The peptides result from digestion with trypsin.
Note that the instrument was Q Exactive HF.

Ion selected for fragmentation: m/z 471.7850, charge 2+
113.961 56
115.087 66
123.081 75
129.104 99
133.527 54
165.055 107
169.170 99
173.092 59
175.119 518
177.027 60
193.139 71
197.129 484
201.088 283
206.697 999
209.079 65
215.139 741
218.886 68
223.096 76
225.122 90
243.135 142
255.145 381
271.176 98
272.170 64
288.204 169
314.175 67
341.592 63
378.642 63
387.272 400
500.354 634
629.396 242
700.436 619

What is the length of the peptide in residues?
It contains 8 residues.

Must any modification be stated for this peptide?
Nope.

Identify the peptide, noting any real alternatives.
* ELAEIVIR 99%

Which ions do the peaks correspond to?
215.139 (a2), 500.354 (y4), 700.436 (y6), 175.119 (y1), 387.272 (y3), 201.088 (internal AE), 629.396 (y5), 288.204 (y2), 243.135 (b2), 271.176 (y2-NH3), 225.122 (b2-H2O), 314.175 (b3), 173.092 (internal AE-CO)

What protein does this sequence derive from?
Acetate--CoA ligase [ADP-forming] I subunit alpha (acdAI, E7FI45), residues 393 to 400.

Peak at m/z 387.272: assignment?
At m/z 387.272 the ion is y3, which denotes the last 3 residues (VIR), charge 1+.

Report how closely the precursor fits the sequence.
Against the calculated m/z of 471.7846, the error is +0.9 ppm.